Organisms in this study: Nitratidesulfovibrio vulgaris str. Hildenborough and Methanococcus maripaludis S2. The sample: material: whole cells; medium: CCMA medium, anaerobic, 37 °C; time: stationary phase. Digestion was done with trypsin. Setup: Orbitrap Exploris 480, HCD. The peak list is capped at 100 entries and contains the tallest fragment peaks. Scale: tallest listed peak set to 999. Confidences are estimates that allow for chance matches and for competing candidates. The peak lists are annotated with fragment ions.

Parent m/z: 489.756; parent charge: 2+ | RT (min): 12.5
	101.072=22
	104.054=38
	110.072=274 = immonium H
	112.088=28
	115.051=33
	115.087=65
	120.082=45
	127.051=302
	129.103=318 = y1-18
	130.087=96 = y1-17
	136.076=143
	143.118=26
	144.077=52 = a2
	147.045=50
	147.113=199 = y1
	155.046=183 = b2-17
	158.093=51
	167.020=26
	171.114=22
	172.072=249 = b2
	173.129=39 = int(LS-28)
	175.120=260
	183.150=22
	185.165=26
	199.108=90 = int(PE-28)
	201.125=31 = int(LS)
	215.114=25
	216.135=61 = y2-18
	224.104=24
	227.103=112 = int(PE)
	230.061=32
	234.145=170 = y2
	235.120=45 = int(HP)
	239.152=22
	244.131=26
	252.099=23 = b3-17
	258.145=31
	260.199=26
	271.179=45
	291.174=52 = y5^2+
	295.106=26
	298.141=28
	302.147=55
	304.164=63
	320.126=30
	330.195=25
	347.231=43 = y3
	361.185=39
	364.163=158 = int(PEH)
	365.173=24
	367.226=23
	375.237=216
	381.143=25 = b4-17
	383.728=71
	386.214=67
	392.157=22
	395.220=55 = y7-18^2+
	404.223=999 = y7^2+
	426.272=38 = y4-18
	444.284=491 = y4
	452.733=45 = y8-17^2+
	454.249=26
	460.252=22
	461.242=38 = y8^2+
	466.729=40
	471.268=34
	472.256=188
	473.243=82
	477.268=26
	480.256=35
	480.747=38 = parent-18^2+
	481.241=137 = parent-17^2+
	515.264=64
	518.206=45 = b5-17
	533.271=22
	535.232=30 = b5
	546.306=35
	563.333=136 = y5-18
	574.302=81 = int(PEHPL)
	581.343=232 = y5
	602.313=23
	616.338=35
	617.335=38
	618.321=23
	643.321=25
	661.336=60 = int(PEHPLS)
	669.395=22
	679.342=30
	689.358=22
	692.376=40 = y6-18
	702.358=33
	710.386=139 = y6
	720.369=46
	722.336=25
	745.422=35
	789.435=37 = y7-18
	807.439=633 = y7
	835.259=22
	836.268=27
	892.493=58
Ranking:
  GNPEHPLSK | secure
Modified residues: none
Elemental formula: C42H67N13O14
Monoisotopic mass: 977.4930 Da
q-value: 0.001